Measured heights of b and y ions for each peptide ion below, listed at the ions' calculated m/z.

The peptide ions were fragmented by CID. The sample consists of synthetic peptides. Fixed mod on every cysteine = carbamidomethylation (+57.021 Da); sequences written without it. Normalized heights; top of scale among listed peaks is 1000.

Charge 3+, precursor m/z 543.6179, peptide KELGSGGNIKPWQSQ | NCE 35
234.108; 125 y2
362.167; 12 y3
371.229; 25 b3
372.188; 25 b8++
387.201; 12 y6++
428.730; 112 b9++
443.743; 12 y7++
492.777; 213 b10++
500.764; 50 y8++
515.282; 100 b5
529.275; 50 y9++
629.325; 25 b7
634.343; 175 b12++
645.299; 213 y5
686.354; 50 y13++
698.373; 1000 b13++
741.889; 862 b14++
743.368; 262 b8
750.876; 62 y14++
773.394; 88 y6
856.452; 137 b9

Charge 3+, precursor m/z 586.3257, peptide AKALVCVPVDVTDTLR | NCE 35
175.119; 10 y1
288.203; 20 y2
303.166; 20 y5++
322.183; 20 b6++
352.701; 40 y6++
371.718; 100 b7++
384.261; 70 b4
389.251; 70 y3
410.214; 40 y7++
420.244; 80 b8++
459.748; 10 y8++
469.778; 210 b9++
483.329; 260 b5
504.278; 280 y4
508.275; 1000 y9++
527.292; 280 b10++
557.809; 200 y10++
576.826; 400 b11++
605.325; 630 y5
627.350; 220 b12++
637.824; 300 y11++
643.360; 160 b6
684.863; 100 b13++
687.358; 80 y12++
704.394; 150 y6
735.387; 30 b14++
742.428; 560 b7
743.900; 140 y13++
779.419; 100 y14++
791.929; 20 b15++
819.421; 450 y7
918.489; 60 y8
938.549; 80 b9
1015.542; 300 y9
1053.576; 70 b10
1114.610; 10 y10
1152.645; 10 b11

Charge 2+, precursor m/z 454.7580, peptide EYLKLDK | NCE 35
147.113; 380 y1
252.163; 20 y4++
262.140; 330 y2
267.650; 20 b4++
293.113; 280 b2
308.705; 170 y5++
324.192; 20 b5++
375.224; 800 y3
381.705; 90 b6++
390.237; 780 y6++
406.197; 80 b3
503.319; 580 y4
534.292; 30 b4
616.403; 1000 y5
647.376; 50 b5
762.403; 650 b6
779.466; 40 y6

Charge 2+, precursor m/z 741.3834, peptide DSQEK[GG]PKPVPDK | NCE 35
262.140; 30 y2
331.125; 30 b3
342.208; 20 y6++
359.193; 490 y3
460.167; 110 b4
511.803; 50 y8++
512.757; 10 b8++
555.314; 270 y5
562.291; 10 b9++
576.325; 40 y9++
610.817; 40 b10++
640.354; 20 y10++
668.331; 90 b11++
683.870; 1000 y11++
702.305; 330 b5
780.461; 520 y7
927.453; 70 b7
1022.599; 140 y8
1123.574; 510 b9
1151.642; 50 y9
1335.654; 90 b11

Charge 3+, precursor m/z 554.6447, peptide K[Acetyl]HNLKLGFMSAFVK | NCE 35
197.128; 30 y3++
232.647; 30 y4++
246.181; 100 y2
268.153; 20 b4++
276.163; 30 y5++
308.172; 520 b2
332.200; 50 b5++
341.683; 60 y6++
388.742; 480 b6++
393.250; 220 y3
415.217; 120 y7++
417.253; 250 b7++
422.215; 130 b3
443.728; 20 y8++
464.287; 150 y4
490.787; 290 b8++
500.270; 170 y9++
535.299; 840 b4
551.319; 10 y5
564.318; 100 y10++
599.824; 50 b10++
620.860; 90 y11++
635.342; 260 b11++
663.394; 360 b5
677.881; 950 y12++
682.359; 870 y6
708.876; 770 b12++
746.411; 1000 y13++
758.411; 320 b13++
776.478; 80 b6
829.428; 420 y7
833.499; 70 b7
886.449; 830 y8
980.568; 110 b8
999.533; 270 y9
1111.608; 40 b9
1127.628; 20 y10

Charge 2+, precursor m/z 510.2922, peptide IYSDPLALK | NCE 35
260.197; 10 y2
277.155; 310 b2
364.187; 30 b3
453.750; 20 y8++
479.214; 50 b4
541.371; 100 y5
656.398; 40 y6
743.430; 1000 y7
873.472; 20 b8
906.493; 80 y8

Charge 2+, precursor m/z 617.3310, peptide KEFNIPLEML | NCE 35
263.142; 80 y2
392.185; 20 y3
405.213; 20 b3
486.263; 130 b8++
505.269; 30 y4
519.256; 30 b4
551.784; 420 b9++
602.322; 1000 y5
632.340; 820 b5
715.406; 30 y6
829.449; 10 y7
842.477; 60 b7
971.520; 250 b8
1102.560; 70 b9

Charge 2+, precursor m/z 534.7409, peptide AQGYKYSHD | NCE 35
200.103; 150 b2
257.124; 60 b3
271.104; 60 y2
358.136; 50 y3
420.188; 30 b4
435.193; 210 y7++
468.222; 350 b8++
499.222; 120 y8++
521.199; 110 y4
649.294; 160 y5
711.346; 50 b6
798.378; 90 b7
812.357; 160 y6
869.379; 1000 y7